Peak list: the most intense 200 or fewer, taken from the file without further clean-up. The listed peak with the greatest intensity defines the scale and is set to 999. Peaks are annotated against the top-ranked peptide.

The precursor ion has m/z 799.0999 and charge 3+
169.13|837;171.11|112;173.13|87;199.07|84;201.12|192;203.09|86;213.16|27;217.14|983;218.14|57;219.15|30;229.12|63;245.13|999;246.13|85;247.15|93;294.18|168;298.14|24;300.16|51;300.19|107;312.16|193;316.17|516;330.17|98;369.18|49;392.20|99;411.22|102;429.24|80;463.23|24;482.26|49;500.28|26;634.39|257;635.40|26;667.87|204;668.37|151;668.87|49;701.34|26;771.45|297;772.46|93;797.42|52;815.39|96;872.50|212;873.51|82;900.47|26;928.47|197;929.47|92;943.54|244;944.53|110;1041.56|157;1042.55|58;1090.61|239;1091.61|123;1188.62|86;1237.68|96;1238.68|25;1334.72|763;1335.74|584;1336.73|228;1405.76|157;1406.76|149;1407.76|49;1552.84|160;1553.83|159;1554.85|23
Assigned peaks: 294.18 [y2], 634.39 [y6], 771.45 [y7], 872.50 [y8], 943.54 [y9], 1090.61 [y10], 1237.68 [y11], 1334.72 [y12], 667.87 [y12++], 1405.76 [y13], 1552.84 [y14], 245.13 [b2], 316.17 [b3], 1042.55 [b20-H2O++], 217.14 [a2], 171.11 [internal-AV], 173.13 [internal-SL-CO], 201.12 [internal-SL], 203.09 [internal-MA], 213.16 [internal-LV], 219.15 [internal-VF-CO], 229.12 [internal-VE], 247.15 [internal-VF], 300.16 [internal-AVE], 300.19 [internal-SLV], 312.16 [internal-ESL-H2O], 330.17 [internal-ESL], 392.20 [internal-PFF], 429.24 [internal-VESL], 463.23 [internal-FAPF], 218.14 [a2 isotope], 246.13 [b2 isotope], 635.40 [y6 isotope], 668.37 [y12++ isotope], 873.51 [y8 isotope], 1091.61 [y10 isotope], 1238.68 [y11 isotope], 1335.74 [y12 isotope], 1336.73 [y12 2nd isotope], 1406.76 [y13 isotope], 1407.76 [y13 2nd isotope]
Potential peptides:
- LMAVESLVFAPFFATHGGILFK | almost certain
Chemical formula: C117H175N25O27S | Theoretical neutral mass: 2394.2810 Da | Error: -1.3 ppm | Share of listed intensity explained: 78% | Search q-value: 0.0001 | Measured neutral mass: 2394.278 Da | Order not fixed by the main ion series: L1-M2, V4-V8, G17-L20, F21-K22

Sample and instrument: Source organism: Arabidopsis thaliana. The sample: strain: Col-0; material: roots; treatment: naphthyl acetic acid; dose: 5 µM; time: 3 days after treatment (17 days growth); medium: 0.3x Murashige and Skoog, 1% sucrose, liquid; extract: anti-GFP co-immunoprecipitation of crosslinked microsomes. Digestion enzyme: trypsin. For these measurements the instrument was Q Exactive.